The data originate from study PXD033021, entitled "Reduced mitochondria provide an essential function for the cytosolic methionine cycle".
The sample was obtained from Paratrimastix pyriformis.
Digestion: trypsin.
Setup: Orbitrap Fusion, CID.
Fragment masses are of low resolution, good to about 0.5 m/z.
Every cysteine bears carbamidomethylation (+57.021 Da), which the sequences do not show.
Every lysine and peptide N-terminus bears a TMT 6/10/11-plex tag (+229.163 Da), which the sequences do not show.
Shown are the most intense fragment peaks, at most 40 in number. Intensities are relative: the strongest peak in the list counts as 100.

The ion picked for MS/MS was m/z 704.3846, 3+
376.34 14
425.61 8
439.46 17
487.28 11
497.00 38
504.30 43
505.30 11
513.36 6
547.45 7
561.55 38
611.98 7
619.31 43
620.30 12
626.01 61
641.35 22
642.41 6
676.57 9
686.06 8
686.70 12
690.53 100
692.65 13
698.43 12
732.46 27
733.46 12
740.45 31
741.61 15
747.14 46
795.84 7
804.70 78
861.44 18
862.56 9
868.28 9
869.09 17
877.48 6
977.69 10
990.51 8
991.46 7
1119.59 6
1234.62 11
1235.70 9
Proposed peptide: IAVQVHDEEELDQK
Probability: 0.99
Modified residues: only the fixed ones; Monoisotopic mass: 2110.1312 Da; Explained intensity: 89%; Backbone bonds with an ion: 11 of 13; Protein match: peptidyl-tRNA hydrolase (PAPYR_108, A0ABQ8UUW1); Protein's organism: Paratrimastix pyriformis; Precursor neutral mass: 2110.132 Da; Order taken from the database: I1-V3
Fragment annotation:
  690.53 b10++
  804.70 b12++
  626.01 b9++
  747.14 b11++
  619.31 y3+
  504.30 y2+
  561.55 b8++
  497.00 b7++
  740.45 b5+
  732.46 y4+
  641.35 b4+
  861.44 y5+
  439.46 b6++
  741.61 b5+ 13C
  376.34 y1+
  686.70 y9++
  698.43 p-H2O+++
  733.46 y4+ 13C
  620.30 y3+ 13C
  505.30 y2+ 13C
  1234.62 y8+
  487.28 y2-NH3+
  862.56 y5+ 13C
  868.28 b13++
  1235.70 y8+ 13C
  990.51 y6+
  877.48 b6+
  513.36 b3+
  642.41 b4+ 13C
  1119.59 y7+